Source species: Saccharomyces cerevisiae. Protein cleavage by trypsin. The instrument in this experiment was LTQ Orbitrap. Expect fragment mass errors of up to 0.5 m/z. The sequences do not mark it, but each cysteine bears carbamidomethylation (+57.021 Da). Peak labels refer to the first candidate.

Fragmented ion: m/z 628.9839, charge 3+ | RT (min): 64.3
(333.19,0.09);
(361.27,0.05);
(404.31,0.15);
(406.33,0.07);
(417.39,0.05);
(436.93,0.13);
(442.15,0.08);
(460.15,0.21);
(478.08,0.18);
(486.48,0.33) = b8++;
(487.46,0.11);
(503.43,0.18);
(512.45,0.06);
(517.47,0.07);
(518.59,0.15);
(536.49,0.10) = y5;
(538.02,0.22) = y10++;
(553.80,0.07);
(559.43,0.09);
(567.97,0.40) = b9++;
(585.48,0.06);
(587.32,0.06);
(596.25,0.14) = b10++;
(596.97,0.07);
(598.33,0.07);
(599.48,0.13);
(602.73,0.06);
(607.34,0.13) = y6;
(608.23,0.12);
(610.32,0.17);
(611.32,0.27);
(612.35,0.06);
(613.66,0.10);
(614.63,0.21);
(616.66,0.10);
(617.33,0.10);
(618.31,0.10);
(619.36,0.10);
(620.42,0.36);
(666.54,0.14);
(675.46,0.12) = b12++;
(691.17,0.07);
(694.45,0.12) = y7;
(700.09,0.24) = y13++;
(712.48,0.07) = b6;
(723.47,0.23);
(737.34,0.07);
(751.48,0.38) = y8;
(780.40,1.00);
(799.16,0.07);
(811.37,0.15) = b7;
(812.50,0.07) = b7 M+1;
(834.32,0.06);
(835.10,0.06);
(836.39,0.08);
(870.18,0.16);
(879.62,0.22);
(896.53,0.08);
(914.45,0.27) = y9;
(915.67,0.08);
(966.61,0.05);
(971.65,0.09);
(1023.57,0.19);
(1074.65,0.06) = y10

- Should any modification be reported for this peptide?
  Yes. What should be reported: a heavy SILAC label on K17.

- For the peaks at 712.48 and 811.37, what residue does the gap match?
  The gap amounts to 98.89; the matching residue is valine (V) at residue mass 99.07.

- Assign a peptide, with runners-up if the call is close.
  YSHVPQVCYGSALQAAK[+6.0201], 0.99

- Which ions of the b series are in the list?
  b6, b7, b8, b9, b10 and b12.

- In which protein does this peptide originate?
  SED5-binding protein 3 (SFB3, P38810), residues 405 to 421.

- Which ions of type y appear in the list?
  y5, y6, y7, y8, y9, y10 and y13.